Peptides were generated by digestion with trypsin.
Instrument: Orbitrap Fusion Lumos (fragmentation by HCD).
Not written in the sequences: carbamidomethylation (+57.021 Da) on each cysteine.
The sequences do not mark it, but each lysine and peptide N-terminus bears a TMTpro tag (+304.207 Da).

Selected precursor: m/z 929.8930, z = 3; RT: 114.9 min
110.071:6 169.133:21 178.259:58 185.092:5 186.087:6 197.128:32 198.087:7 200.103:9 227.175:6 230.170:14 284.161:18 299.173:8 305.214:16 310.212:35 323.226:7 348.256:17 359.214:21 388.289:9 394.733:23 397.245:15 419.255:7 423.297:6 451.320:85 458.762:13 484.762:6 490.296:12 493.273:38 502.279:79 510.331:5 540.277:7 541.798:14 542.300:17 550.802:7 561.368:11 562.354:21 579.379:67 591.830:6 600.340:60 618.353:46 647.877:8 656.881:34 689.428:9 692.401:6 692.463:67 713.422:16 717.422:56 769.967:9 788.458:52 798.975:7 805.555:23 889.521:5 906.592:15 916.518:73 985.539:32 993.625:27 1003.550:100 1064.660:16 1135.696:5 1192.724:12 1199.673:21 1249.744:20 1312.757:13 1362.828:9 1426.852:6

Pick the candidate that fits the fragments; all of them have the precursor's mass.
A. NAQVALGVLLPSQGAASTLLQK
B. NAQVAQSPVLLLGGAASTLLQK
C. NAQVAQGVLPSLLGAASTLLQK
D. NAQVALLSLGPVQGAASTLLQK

B.

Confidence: 99%
Peak labels:
169.133 int. PV-28
185.092 int. SP
186.087 int. GGA
197.128 int. PV
200.103 int. AQ
227.175 int. LL
284.161 int. SPV
299.173 int. AQV
305.214 whole tag
310.212 int. PVL
397.245 int. SPVL
419.255 b1
423.297 int. PVLL
451.320 y1
490.296 b2
561.368 y2-18
562.354 y2-17
579.379 y2
600.340 b3-18
618.353 b3
689.428 a4
692.463 y3
717.422 b4
788.458 b5
906.592 y5
916.518 b6
985.539 b7-18
993.625 y6
1003.550 b7
1064.660 y7
1135.696 y8
1192.724 y9
1199.673 b9
1249.744 y10
1312.757 b10
1362.828 y11